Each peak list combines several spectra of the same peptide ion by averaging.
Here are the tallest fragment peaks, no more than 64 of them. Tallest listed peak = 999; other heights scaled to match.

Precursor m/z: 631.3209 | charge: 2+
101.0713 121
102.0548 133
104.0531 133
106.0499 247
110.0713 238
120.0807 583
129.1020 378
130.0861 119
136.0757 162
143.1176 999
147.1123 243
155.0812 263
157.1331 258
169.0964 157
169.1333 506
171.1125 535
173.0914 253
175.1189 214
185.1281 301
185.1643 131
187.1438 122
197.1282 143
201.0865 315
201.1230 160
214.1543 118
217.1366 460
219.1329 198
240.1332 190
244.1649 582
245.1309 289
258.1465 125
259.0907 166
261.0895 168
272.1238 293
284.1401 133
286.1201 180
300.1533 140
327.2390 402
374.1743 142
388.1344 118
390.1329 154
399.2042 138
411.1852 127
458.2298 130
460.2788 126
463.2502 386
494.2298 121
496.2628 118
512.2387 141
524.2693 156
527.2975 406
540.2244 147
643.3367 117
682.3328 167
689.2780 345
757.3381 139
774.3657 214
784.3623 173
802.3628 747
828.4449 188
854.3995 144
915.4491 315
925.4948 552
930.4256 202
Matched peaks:
* 106.05 = y1 +S
* 219.13 = y2 +I
* 460.28 = y5 +LAG
* 245.13 = b2 +LM
* 374.17 = b3 +E
* 689.28 = b6 +EEG
* 802.36 = b7 +I
* 915.45 = b8 +L
* 201.12 = y2-H2O
* 258.15 = y3-H2O
* 784.36 = b7-H2O
* 217.14 = a2
* 774.37 = a7
* 300.15 = int. EGI
* 388.13 = int. EEE
* 390.13 = int. MEE
* 102.05 = imm. E
* 104.05 = imm. M
Best candidate: LMEEEGILAGIS
Confidence: 0.99
Formula: C54H92N12O20S
Theoretical neutral mass: 1260.6272 Da
Protein: Cysteine synthase A (cysK, P0ABK5)
Location: 262-273

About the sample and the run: The sample material stems from Escherichia coli. Ions fragmented via HCD.